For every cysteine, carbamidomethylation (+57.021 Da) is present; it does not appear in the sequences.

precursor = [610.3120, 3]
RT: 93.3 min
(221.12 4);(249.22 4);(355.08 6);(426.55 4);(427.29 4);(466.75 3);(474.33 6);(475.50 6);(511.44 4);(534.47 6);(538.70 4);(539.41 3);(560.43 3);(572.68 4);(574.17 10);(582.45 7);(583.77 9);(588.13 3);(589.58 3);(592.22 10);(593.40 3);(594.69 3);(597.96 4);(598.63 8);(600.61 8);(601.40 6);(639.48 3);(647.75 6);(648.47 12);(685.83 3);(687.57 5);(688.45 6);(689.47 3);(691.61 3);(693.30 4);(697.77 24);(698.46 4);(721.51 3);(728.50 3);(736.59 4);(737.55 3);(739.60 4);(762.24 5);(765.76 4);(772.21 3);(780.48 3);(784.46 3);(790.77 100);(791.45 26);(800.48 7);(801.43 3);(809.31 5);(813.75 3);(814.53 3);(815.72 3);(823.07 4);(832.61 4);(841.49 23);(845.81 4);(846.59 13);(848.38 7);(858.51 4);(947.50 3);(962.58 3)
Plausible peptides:
* LANAAGLDGVVCSPLESR [90%]
Modifications: only the fixed ones
Molecular formula: C76H129N23O27S
Calculated monoisotopic mass: 1827.9149 Da
Precursor mass error: -0.4 ppm
Bond coverage: 4 of 17
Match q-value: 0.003
Protein match: Orotidine 5'-phosphate decarboxylase (pyrF, A6QGA5)
Protein's organism: Staphylococcus aureus
Stretches of unproven order: A2-V10, S13-R18
Annotation:
m/z 688.45: y6
m/z 689.47: y6 13C
m/z 848.38: y7
m/z 858.51: y17++
m/z 947.50: y8

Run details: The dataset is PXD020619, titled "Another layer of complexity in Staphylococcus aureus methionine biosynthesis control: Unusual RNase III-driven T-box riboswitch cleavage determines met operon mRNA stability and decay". Biological source: Staphylococcus aureus subsp. aureus str. Newman. The sample was digested using trypsin. Fragmentation was carried out by CID. Fragment masses are of low resolution, good to about 0.5 m/z.